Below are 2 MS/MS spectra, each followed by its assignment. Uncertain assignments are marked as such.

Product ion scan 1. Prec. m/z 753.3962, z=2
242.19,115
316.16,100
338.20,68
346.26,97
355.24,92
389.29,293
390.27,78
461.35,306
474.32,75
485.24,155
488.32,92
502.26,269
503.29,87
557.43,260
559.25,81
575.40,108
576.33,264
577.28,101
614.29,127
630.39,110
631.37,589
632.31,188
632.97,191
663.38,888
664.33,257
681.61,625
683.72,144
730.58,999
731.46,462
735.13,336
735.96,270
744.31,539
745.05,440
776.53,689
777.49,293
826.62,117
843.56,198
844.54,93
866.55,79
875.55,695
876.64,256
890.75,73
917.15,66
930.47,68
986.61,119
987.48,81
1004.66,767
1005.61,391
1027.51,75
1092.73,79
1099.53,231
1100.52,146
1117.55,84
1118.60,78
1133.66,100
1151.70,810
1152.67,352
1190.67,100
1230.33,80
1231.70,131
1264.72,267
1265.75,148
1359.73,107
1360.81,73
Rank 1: (cam)-SPIFEVLSDDAKK, probability 0.80
Peak annotations: 242.19 b2 | 338.20 b3-NH3 | 346.26 y3 | 355.24 b3 | 461.35 y4 | 474.32 a4 | 502.26 b4 | 503.29 b4 M+1 | 559.25 y5-NH3 | 576.33 y5 | 577.28 y5 M+1 | 631.37 b5 | 632.31 b5 M+1 | 632.97 y11^2 | 663.38 y6 | 664.33 y6 M+1 | 681.61 y12^2 | 730.58 b6 | 731.46 b6 M+1 | 744.31 precursor-H2O^2 | 776.53 y7 | 777.49 y7 M+1 | 843.56 b7 | 844.54 b7 M+1 | 875.55 y8 | 876.64 y8 M+1 | 930.47 b8 | 986.61 y9-H2O | 987.48 y9-H2O M+1 | 1004.66 y9 | 1005.61 y9 M+1 | 1027.51 b9-H2O | 1133.66 y10-H2O | 1151.70 y10 | 1152.67 y10 M+1 | 1231.70 b11 | 1264.72 y11 | 1265.75 y11 M+1 | 1359.73 b12 | 1360.81 b12 M+1

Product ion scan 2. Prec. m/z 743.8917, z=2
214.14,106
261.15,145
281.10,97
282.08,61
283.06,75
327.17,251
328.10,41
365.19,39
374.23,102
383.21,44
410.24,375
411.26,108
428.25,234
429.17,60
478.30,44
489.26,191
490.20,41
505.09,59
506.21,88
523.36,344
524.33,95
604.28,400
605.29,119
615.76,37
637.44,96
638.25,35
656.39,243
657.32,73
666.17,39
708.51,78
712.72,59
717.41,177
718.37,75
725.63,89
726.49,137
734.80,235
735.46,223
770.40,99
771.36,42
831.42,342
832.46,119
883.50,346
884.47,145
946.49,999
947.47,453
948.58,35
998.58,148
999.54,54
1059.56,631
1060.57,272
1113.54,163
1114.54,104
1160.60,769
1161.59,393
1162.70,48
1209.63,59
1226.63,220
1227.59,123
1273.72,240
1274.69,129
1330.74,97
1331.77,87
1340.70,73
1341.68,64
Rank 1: (cam)-VGLTLDNIDDINK, probability 0.90
PTMs: carbamidomethylation on the N-terminus
Theoretical neutral mass: 1485.7675 Da
Cleavages seen: 12 of 12
From protein: Actin-like protein ARP9 (ARP9, Q05123)
Residues whose order the peaks leave open: none
Peak annotations: 214.14 b2 | 261.15 y2 | 327.17 b3 | 374.23 y3 | 410.24 b4-H2O | 411.26 b4-H2O M+1 | 428.25 b4 | 429.17 b4 M+1 | 489.26 y4 | 490.20 y4 M+1 | 523.36 b5-H2O | 524.33 b5-H2O M+1 | 604.28 y5 | 605.29 y5 M+1 | 637.44 y11^2 | 656.39 b6 | 657.32 b6 M+1 | 717.41 y6 | 718.37 y6 M+1 | 734.80 precursor-H2O^2 | 770.40 b7 | 771.36 b7 M+1 | 831.42 y7 | 832.46 y7 M+1 | 883.50 b8 | 884.47 b8 M+1 | 946.49 y8 | 947.47 y8 M+1 | 998.58 b9 | 999.54 b9 M+1 | 1059.56 y9 | 1060.57 y9 M+1 | 1113.54 b10 | 1114.54 b10 M+1 | 1160.60 y10 | 1161.59 y10 M+1 | 1209.63 b11-NH3 | 1226.63 b11 | 1227.59 b11 M+1 | 1273.72 y11 | 1274.69 y11 M+1 | 1330.74 y12 | 1331.77 y12 M+1 | 1340.70 b12 | 1341.68 b12 M+1

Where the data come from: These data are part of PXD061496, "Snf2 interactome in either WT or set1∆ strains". The origin of the sample is Saccharomyces cerevisiae. Enzyme used for proteolysis: trypsin. The instrument in this experiment was Orbitrap Fusion. Fragments were measured at unit resolution, so match them within 0.5 m/z.